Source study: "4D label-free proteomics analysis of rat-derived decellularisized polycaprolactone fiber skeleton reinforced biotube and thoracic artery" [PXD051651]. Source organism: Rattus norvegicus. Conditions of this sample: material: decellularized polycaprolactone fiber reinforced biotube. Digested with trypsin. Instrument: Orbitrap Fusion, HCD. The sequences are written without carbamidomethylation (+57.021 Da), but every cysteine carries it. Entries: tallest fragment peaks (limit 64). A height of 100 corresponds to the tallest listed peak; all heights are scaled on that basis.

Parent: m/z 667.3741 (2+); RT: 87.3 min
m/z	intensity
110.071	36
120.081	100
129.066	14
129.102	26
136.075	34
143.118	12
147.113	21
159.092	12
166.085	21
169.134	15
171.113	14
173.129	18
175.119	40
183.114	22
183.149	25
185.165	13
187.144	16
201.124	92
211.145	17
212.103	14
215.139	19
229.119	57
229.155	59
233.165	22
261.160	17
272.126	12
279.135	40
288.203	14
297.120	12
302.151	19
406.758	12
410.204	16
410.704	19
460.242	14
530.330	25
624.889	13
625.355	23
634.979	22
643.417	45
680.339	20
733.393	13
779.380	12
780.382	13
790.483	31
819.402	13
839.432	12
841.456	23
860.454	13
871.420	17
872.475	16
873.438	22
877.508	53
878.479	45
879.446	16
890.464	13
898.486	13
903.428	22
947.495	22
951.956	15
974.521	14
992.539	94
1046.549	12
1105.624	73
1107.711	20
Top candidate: EVLDSFLELLR
Confidence: almost certain
Mods: none; Molecular formula: C61H100N14O19; Calculated mass: 1332.7289 Da; Backbone bonds with an ion: 8 of 10; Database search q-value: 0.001; Precursor neutral mass: 1332.734 Da
Peak assignments: 120.081 [immonium F], 992.539 [y8+], 201.124 [a2+], 1105.624 [y9+], 229.119 [b2+], 877.508 [y7+], 643.417 [y5+], 175.119 [y1+], 790.483 [y6+], 530.330 [y4+], 974.521 [y8-H2O+], 288.203 [y2+], 1046.549 [b9+]